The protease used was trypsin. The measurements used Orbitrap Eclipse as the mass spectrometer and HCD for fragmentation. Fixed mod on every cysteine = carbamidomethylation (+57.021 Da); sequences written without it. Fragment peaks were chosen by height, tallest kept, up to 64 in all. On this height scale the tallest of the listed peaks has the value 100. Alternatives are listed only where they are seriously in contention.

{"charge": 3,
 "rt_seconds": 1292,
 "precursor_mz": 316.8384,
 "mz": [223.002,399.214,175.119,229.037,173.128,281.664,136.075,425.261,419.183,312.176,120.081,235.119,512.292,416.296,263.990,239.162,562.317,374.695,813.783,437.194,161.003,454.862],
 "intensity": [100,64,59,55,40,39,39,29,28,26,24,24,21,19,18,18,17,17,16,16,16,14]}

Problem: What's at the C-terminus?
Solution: Residue: arginine (R).

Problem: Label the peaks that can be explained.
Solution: 173.128 = a2, 175.119 = y1, 281.664 = y4^2+, 312.176 = y2, 374.695 = y6^2+, 425.261 = y3, 562.317 = y4

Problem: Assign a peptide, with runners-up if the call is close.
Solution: {"SLDAHLHR": "firm"}